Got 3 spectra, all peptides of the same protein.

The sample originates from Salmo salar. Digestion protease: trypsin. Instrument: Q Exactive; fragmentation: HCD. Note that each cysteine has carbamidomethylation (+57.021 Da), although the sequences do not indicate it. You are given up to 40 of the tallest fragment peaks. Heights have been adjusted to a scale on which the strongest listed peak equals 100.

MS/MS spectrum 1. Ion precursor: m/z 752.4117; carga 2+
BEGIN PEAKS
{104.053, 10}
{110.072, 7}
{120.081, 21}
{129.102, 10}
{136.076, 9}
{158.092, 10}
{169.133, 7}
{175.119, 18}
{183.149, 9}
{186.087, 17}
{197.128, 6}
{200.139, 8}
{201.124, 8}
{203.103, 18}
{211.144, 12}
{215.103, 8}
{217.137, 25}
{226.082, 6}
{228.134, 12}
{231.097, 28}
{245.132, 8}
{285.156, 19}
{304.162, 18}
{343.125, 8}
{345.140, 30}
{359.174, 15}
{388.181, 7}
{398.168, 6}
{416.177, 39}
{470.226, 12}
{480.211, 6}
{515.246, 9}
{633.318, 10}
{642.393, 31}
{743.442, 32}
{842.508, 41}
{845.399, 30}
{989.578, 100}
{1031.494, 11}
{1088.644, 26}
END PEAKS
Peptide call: TENAVFVTPAVLSR
Confidence: 0.99
Matched peaks: 175.119 [y1], 642.393 [y6], 743.442 [y7], 842.508 [y8], 989.578 [y9], 1088.644 [y10], 231.097 [b2], 345.140 [b3], 416.177 [b4], 515.246 [b5], 158.092 [y1-NH3], 398.168 [b4-H2O], 845.399 [b8-NH3], 203.103 [a2], 388.181 [a4], 186.087 [internal NA], 201.124 [internal VT], 285.156 [internal NAV], 120.081 [imm F]

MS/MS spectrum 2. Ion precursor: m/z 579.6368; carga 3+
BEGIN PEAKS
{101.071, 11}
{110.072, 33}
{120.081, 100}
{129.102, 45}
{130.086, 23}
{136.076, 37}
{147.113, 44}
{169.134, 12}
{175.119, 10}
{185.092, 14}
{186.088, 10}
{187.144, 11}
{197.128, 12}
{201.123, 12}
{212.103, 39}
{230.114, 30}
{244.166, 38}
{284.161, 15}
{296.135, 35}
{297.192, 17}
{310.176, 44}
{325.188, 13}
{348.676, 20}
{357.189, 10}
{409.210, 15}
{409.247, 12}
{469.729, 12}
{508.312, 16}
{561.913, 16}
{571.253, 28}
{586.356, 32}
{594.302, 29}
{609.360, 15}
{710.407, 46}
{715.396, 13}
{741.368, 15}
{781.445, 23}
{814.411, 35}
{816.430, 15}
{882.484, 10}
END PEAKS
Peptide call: TGHLGQFNTATTVVYK
Confidence: 0.99
Matched peaks: 147.113 [y1], 310.176 [y2], 409.247 [y3], 508.312 [y4], 609.360 [y5], 710.407 [y6], 781.445 [y7], 882.484 [y8], 296.135 [b3], 594.302 [b6], 741.368 [b7], 129.102 [y1-H2O], 130.086 [y1-NH3], 469.729 [b9-H2O^2], 186.088 [internal GQ], 201.123 [internal TV], 101.071 [imm Q], 110.072 [imm H], 120.081 [imm F], 136.076 [imm Y]

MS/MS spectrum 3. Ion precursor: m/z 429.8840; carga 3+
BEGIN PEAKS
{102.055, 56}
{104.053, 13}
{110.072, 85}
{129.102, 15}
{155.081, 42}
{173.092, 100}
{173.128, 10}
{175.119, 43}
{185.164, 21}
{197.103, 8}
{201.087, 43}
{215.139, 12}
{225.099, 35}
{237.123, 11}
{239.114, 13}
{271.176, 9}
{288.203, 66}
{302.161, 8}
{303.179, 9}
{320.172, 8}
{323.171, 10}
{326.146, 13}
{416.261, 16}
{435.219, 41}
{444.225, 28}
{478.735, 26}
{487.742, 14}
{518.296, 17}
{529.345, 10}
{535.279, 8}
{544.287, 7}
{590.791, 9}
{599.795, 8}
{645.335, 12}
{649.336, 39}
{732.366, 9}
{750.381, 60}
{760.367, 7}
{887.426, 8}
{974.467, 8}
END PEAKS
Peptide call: AELSHTMTELR
Confidence: 0.99
Matched peaks: 175.119 [y1], 288.203 [y2], 518.296 [y4], 649.336 [y5], 750.381 [y6], 887.426 [y7], 444.225 [y7^2], 974.467 [y8], 487.742 [y8^2], 544.287 [y9^2], 201.087 [b2], 271.176 [y2-NH3], 732.366 [y6-H2O], 435.219 [y7-H2O^2], 478.735 [y8-H2O^2], 535.279 [y9-H2O^2], 599.795 [y10-H2O^2], 173.092 [a2], 197.103 [internal SH-CO], 225.099 [internal SH], 239.114 [internal HT], 326.146 [internal SHT], 102.055 [imm E], 104.053 [imm M], 110.072 [imm H]

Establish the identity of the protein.
Complement C1q-like protein 2 (LOC106568124, A0A1S3LRM2).

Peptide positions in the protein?
AELSHTMTELR (59-69), TENAVFVTPAVLSR (101-114), TGHLGQFNTATTVVYK (144-159).

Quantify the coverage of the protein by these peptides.
Out of 267 residues, 41; that is 15%.